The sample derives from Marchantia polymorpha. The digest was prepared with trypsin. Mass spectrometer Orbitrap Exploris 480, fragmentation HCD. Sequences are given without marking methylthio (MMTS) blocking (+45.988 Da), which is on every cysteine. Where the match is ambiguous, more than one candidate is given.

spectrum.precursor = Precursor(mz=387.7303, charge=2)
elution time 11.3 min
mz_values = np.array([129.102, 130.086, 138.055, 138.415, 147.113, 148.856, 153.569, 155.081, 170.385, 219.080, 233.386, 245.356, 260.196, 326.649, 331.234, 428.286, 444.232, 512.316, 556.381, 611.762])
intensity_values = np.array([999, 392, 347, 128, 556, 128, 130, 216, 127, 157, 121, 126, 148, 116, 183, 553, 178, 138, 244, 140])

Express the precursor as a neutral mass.
773.446 Da [(m/z − 1.00728) × 2].

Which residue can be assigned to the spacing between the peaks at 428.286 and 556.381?
The distance between the peaks is 128.095, which fits the residue mass of lysine (K), 128.095.

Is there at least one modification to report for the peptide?
Yes. Mods: oxidation on M2.

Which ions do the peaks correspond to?
147.113 [y1]; 260.196 [y2]; 331.234 [y3]; 428.286 [y4]; 556.381 [y5]; 219.080 [b2]; 444.232 [b4]; 129.102 [y1-H2O]; 130.086 [y1-NH3]; 155.081 [b2-CH4SO]

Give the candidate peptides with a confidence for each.
AM(ox)KPALK [0.99]

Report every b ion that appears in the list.
b2 and b4.

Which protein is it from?
Uncharacterized protein (AXG93_4492s1540, A0A176W6C3), residues 18 to 24.